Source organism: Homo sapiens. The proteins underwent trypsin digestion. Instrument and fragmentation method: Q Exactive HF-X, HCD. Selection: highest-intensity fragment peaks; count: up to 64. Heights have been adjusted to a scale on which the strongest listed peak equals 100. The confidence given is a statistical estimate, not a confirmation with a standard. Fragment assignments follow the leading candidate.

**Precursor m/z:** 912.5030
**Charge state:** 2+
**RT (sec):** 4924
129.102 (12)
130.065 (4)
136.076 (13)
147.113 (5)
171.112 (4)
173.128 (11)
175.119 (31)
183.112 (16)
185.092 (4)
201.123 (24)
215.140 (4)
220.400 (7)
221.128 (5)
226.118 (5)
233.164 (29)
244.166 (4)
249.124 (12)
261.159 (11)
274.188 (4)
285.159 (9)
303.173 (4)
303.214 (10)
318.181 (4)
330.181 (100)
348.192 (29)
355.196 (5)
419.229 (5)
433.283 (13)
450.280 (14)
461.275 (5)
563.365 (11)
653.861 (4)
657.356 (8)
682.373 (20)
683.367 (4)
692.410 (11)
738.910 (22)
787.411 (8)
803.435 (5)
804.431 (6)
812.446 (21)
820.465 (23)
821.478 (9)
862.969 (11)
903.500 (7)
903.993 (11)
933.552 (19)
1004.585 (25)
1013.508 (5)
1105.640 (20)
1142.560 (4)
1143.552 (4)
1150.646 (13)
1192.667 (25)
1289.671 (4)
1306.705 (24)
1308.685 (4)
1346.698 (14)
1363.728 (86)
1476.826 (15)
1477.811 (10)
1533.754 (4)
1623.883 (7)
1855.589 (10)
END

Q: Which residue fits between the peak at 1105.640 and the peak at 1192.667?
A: Difference 87.027, in line with serine (S) (residue mass 87.032).

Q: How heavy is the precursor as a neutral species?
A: A neutral mass of 1822.991 Da follows from (m/z − 1.00728) × 2.

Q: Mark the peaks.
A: 330.18 b(3)-H2O; 1363.73 y(12); 175.12 y(1); 348.19 b(3); 233.16 internal-FI-CO; 1004.59 y(8); 1192.67 y(10); 201.12 b(2); 1306.71 y(11); 820.47 y(6); 738.91 y(13)^2; 812.45 y(14)^2; 1105.64 y(9); 682.37 y(12)^2; 933.55 y(7); 183.11 b(2)-H2O; 1476.83 y(13); 1346.70 y(12)-NH3; 450.28 y(3); 433.28 a(4); 249.12 internal-TF; 261.16 internal-FI; 903.99 precursor-NH3^2; 173.13 a(2); 862.97 y(15)^2; 692.41 y(5); 563.37 y(4); 303.21 y(2); 903.50 precursor-H2O^2; 1623.88 y(14); 221.13 internal-TF-CO; 419.23 internal-TFIG; 461.28 b(4); 803.44 y(6)-NH3; 653.86 y(11)^2; 1289.67 y(11)-NH3; 171.11 internal-IG; 318.18 internal-FIG

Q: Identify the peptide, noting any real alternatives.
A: VTFIGNSTAIQELFKR
Reliability: 99%

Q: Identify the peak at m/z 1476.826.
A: The ion observed at m/z 1476.826 is y(13). It represents the last 13 residues (IGNSTAIQELFKR), charge 1+.

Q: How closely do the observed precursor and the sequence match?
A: Error -1.5 ppm vs. calculated m/z 912.5043.

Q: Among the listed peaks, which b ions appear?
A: b2, b3 and b4.